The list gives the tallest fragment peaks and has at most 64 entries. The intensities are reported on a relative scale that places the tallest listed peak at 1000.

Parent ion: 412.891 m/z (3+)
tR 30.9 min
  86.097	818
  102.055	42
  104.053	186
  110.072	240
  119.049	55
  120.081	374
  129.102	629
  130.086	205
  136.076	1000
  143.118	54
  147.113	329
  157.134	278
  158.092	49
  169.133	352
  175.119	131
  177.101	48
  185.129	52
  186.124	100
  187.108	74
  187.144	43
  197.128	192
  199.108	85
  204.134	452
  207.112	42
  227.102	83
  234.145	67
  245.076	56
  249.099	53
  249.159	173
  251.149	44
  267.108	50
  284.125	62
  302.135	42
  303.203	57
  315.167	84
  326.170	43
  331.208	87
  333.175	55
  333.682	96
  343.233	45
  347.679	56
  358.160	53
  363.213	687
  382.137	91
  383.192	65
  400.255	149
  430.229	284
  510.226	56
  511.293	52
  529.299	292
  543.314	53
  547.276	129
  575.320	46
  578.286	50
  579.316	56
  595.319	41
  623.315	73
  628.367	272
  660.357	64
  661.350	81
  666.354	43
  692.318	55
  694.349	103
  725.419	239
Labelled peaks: 147.113: y1 +K; 204.134: y2 +G; 333.175: y3 +E; 430.229: y4 +P; 543.314: y5 +L; 185.129: b2 +AL; 694.349: b6; 347.679: b6^2; 129.102: y1-H2O; 130.086: y1-NH3; 186.124: y2-H2O; 187.108: y2-NH3; 315.167: y3-H2O; 157.134: a2; 666.354: a6; 284.125: internal PEG; 382.137: internal DEH; 86.097: imm(L/I); 102.055: imm(E); 110.072: imm(H)
Likeliest peptide: ALKDEHLPEGK, 99%
Modified residues: none | Calculated monoisotopic mass: 1235.6510 Da | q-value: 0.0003 | Precursor neutral mass: 1235.651 Da | Order not fixed by the main ion series: A1-L2, K3-H6

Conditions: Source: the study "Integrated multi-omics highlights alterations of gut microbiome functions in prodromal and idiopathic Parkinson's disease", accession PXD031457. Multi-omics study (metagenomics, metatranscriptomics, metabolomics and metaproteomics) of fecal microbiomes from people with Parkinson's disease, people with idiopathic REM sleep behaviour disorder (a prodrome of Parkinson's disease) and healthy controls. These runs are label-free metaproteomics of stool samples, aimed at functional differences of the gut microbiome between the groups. Conditions of this sample: organism: human gut metagenome; material: feces. Proteolysis: trypsin. Source instrument: Q Exactive HF.